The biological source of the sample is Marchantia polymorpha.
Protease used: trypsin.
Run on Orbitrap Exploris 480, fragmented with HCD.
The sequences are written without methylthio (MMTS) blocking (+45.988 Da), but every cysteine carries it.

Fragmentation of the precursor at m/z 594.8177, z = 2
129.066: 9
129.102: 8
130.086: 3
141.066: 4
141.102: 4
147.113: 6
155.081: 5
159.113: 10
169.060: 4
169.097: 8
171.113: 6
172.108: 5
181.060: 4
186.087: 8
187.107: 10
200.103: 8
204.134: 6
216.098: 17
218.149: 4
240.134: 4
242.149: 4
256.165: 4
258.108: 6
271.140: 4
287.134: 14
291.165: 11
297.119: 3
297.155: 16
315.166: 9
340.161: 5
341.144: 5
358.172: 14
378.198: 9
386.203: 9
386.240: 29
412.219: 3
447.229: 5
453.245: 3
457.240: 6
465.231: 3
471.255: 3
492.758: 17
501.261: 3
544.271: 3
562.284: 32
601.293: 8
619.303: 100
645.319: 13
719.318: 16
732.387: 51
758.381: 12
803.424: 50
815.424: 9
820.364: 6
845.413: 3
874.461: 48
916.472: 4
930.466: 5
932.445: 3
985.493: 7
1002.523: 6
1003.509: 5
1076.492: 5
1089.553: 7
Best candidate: VSQAALGPSSSGK - fairly confident, 90%
PTMs: none
Formula: C49H85N15O19
Share of listed intensity explained: 74%
Bond coverage: 12 of 12
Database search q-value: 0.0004
Precursor neutral mass: 1187.621 Da
Specificity: one end was not made by the enzyme
Order taken from the database: none
Annotation: y1 = 147.113 | y2 = 204.134 | y3 = 291.165 | y4 = 378.198 | y5 = 465.231 | y6 = 562.284 | y7 = 619.303 | y8 = 732.387 | y9 = 803.424 | y10 = 874.461 | y11 = 1002.523 | y12 = 1089.553 | b2 = 187.107 | b3 = 315.166 | b4 = 386.203 | b5 = 457.240 | b11 = 985.493 | y1-H2O = 129.102 | y1-NH3 = 130.086 | y6-H2O = 544.271 | y7-H2O = 601.293 | y11-H2O^2+ = 492.758 | b2-H2O = 169.097 | b3-H2O = 297.155 | a2 = 159.113 | internal-GP = 155.081 | internal-LG = 171.113 | internal-QA-CO = 172.108 | internal-QA = 200.103 | internal-SQ = 216.098 | internal-ALG = 242.149 | internal-AAL = 256.165 | internal-QAA = 271.140 | internal-SQA = 287.134 | internal-SQAA = 358.172